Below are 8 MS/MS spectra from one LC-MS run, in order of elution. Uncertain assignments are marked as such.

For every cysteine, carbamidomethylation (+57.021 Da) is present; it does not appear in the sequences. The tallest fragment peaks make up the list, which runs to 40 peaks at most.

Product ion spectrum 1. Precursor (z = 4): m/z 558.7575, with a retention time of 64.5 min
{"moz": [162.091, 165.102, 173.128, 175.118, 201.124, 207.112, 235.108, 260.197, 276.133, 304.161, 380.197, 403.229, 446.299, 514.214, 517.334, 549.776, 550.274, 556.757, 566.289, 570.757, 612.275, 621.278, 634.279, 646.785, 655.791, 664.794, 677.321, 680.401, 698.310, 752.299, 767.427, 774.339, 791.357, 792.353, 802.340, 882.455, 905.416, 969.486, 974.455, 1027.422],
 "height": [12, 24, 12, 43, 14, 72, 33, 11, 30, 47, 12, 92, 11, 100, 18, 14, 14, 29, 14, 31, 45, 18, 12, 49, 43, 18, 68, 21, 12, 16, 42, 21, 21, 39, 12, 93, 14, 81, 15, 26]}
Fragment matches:
| m/z | ion |
|---|---|
| 175.118 | y1 |
| 304.161 | y2 |
| 403.229 | y3 |
| 566.289 | y4 |
| 791.357 | y6 |
| 276.133 | b2 |
| 1027.422 | b9 |
| 514.214 | b9^2+ |
| 570.757 | b10^2+ |
| 621.278 | b11^2+ |
| 664.794 | b12^2+ |
| 677.321 | y5-NH3 |
| 774.339 | y6-NH3 |
| 974.455 | y8-NH3 |
| 612.275 | b11-H2O^2+ |
| 655.791 | b12-H2O^2+ |
| 173.128 | internal SL-CO |
| 201.124 | internal SL |
Plausible peptides:
1. FQSSHHSTDITSLD[Dehydrated]QYVER, 80%
Neutral mass: 2231.001 Da

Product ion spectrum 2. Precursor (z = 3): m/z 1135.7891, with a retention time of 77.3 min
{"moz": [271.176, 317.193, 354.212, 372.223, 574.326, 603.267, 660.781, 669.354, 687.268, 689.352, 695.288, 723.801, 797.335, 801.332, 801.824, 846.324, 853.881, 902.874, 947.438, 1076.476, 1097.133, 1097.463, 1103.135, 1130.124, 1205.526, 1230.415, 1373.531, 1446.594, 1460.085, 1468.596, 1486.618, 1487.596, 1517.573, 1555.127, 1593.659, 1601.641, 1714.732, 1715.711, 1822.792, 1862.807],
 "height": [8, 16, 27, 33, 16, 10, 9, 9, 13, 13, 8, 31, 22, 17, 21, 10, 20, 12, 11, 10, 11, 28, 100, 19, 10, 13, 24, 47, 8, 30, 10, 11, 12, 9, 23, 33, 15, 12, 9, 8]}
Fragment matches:
| m/z | ion |
|---|---|
| 317.193 | y3 |
| 574.326 | y5 |
| 689.352 | y6 |
| 947.438 | y8 |
| 1076.476 | y9 |
| 1205.526 | y10 |
| 603.267 | y10^2+ |
| 660.781 | y11^2+ |
| 846.324 | y14^2+ |
| 902.874 | y15^2+ |
| 1517.573 | y26^2+ |
| 271.176 | b3 |
| 372.223 | b4 |
| 669.354 | b7 |
| 1373.531 | b13 |
| 687.268 | b13^2+ |
| 1486.618 | b14 |
| 1601.641 | b15 |
| 801.332 | b15^2+ |
| 1714.732 | b16 |
| 695.288 | y12-H3PO4^2+ |
| 1446.594 | y13-H3PO4 |
| 723.801 | y13-H3PO4^2+ |
| 1593.659 | y14-H3PO4 |
| 797.335 | y14-H3PO4^2+ |
| 853.881 | y15-H3PO4^2+ |
| 354.212 | b4-H2O |
| 1468.596 | b14-H2O |
| 1103.135 | parent-H3PO4^3+ |
| 1130.124 | parent-NH3^3+ |
Plausible peptides:
1. KAATPAEDDEDDDIDLFGS[Phospho]DEEEEDKEAAR, 99%
Neutral mass: 3404.345 Da

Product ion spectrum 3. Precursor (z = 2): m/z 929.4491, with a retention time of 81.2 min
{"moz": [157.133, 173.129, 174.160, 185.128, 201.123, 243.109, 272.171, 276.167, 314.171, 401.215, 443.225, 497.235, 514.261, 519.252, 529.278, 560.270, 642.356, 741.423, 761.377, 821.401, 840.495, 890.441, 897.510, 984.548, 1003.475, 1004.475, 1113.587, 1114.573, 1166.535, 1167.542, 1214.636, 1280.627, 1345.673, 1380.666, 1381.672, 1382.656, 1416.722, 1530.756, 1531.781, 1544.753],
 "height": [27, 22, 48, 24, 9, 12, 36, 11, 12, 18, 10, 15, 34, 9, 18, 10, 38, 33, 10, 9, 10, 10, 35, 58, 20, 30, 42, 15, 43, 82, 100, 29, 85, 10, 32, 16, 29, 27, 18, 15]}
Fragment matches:
| m/z | ion |
|---|---|
| 276.167 | y2 |
| 519.252 | y4 |
| 761.377 | y6 |
| 1004.475 | y8 |
| 1167.542 | y9 |
| 1280.627 | y10 |
| 1381.672 | y11 |
| 1544.753 | y12 |
| 185.128 | b2 |
| 314.171 | b3 |
| 560.270 | b5-H2O |
| 157.133 | a2 |
Plausible peptides:
1. ALEYTIYNQ[Deamidated]ELNETR, 50%
2. ALEYTIYN[Deamidated]QELNETR, 45%
Neutral mass: 1856.884 Da

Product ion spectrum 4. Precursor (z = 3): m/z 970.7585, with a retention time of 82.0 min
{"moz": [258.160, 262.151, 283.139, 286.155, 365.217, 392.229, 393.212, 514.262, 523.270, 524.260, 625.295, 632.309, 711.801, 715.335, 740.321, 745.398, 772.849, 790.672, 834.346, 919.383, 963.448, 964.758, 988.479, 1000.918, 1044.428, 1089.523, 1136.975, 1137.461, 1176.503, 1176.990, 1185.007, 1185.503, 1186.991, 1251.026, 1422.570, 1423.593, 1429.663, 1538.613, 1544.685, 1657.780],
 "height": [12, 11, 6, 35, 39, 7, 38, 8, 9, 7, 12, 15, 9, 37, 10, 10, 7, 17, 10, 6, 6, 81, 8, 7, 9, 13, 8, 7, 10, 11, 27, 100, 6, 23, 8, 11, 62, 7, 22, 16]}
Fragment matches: no ion series assigned
Plausible peptides: unknown
Neutral mass: 2909.254 Da

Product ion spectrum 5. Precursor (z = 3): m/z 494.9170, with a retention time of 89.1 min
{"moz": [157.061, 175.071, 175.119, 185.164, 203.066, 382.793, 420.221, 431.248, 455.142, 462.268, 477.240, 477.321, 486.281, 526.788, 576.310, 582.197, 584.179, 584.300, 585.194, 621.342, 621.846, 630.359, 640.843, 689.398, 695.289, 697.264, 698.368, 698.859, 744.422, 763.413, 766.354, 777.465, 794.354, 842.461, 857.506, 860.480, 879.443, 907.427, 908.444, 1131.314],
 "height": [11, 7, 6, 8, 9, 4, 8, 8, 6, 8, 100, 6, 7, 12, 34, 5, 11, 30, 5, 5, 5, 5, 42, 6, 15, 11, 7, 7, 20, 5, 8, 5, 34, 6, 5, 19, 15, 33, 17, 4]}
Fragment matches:
| m/z | ion |
|---|---|
| 175.119 | y1 |
| 420.221 | y4 |
| 477.240 | y5 |
| 576.310 | y6 |
| 689.398 | y7 |
| 526.788 | y10^2+ |
| 584.300 | y11^2+ |
| 640.843 | y12^2+ |
| 698.368 | y13^2+ |
| 203.066 | b2 |
| 582.197 | b5 |
| 695.289 | b6 |
| 794.354 | b7 |
| 907.427 | b8 |
| 175.071 | a2 |
| 766.354 | a7 |
| 879.443 | a8 |
Plausible peptides:
1. SDIDEIVLVGGSTR + a sodium ion in place of a proton (+21.982 Da) (site open), 90%
Neutral mass: 1481.729 Da

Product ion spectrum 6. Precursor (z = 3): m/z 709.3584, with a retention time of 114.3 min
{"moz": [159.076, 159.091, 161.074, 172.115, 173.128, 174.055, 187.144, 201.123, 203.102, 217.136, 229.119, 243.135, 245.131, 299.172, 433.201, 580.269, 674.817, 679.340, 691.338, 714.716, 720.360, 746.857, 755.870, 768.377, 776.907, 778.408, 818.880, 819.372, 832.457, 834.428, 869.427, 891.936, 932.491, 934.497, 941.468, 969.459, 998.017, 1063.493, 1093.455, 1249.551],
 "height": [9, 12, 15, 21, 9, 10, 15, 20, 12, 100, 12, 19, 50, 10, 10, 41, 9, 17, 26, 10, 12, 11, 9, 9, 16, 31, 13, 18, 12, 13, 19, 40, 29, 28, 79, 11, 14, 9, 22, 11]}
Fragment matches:
| m/z | ion |
|---|---|
| 187.144 | y3^2+ |
| 932.491 | y9 |
| 720.360 | y14^2+ |
| 776.907 | y15^2+ |
| 834.428 | y16^2+ |
| 891.936 | y17^2+ |
| 941.468 | y18^2+ |
| 998.017 | y19^2+ |
| 245.131 | b2 |
| 1063.493 | b10-H2O |
| 217.136 | a2 |
| 173.128 | internal VT-CO |
| 201.123 | internal VT |
| 229.119 | internal DI |
Plausible peptides:
1. MLVDDIGDVTITNDGATILK plus a sodium ion in place of a proton (+21.982 Da), site not determined, 40%
Neutral mass: 2125.053 Da

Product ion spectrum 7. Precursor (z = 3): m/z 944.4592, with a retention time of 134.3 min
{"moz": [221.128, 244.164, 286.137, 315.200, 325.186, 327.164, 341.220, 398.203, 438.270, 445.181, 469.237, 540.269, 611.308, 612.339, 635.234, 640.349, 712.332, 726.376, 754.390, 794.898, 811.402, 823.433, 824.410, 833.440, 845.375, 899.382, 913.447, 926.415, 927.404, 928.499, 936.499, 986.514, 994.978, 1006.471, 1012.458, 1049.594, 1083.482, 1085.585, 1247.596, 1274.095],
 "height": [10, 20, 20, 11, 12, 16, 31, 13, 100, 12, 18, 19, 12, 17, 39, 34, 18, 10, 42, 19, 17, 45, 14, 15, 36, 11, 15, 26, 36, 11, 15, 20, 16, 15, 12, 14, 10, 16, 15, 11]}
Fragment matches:
| m/z | ion |
|---|---|
| 823.433 | y8 |
| 936.499 | y9 |
| 1049.594 | y10 |
| 833.440 | y16^2+ |
| 913.447 | y17^2+ |
| 994.978 | y18^2+ |
| 286.137 | b3 |
| 1006.471 | b9 |
Plausible peptides:
1. DGILSDEIYCPPETAVLLGSYAVQAK with a sodium ion in place of a proton (+21.982 Da) (unlocalised), 40%
Neutral mass: 2830.356 Da

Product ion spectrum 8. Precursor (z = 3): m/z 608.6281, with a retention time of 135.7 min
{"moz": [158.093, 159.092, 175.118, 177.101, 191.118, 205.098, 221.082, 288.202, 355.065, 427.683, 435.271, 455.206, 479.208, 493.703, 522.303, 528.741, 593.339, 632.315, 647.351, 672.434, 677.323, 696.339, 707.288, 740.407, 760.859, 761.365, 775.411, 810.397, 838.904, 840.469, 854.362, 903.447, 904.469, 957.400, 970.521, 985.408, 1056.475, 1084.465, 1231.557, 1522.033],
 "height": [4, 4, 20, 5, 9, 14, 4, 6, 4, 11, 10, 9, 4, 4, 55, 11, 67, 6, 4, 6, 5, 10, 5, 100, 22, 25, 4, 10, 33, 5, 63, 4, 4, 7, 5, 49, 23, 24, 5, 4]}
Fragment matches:
| m/z | ion |
|---|---|
| 175.118 | y1 |
| 288.202 | y2 |
| 435.271 | y3 |
| 522.303 | y4 |
| 593.339 | y5 |
| 740.407 | y6 |
| 970.521 | y8 |
| 632.315 | y11^2+ |
| 696.339 | y12^2+ |
| 760.859 | y13^2+ |
| 810.397 | y14^2+ |
| 838.904 | y15^2+ |
| 205.098 | b2 |
| 854.362 | b8 |
| 985.408 | b9 |
| 1084.465 | b10 |
| 158.093 | y1-NH3 |
| 177.101 | a2 |
| 1056.475 | a10 |
| 761.365 | y13^2+ isotope |
Plausible peptides:
1. FGVEQGVDMVFASFIR with a sodium ion in place of a proton (+21.982 Da); the site is not settled, 90%
Neutral mass: 1822.862 Da

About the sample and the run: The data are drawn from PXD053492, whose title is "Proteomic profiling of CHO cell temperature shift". Sample organism: Cricetulus griseus. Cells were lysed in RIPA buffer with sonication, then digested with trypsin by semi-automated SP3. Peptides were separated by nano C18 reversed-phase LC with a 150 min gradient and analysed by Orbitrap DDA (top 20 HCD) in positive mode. Proteins were digested with trypsin. The peptide ions were fragmented by HCD; the mass spectrometer was Orbitrap Eclipse.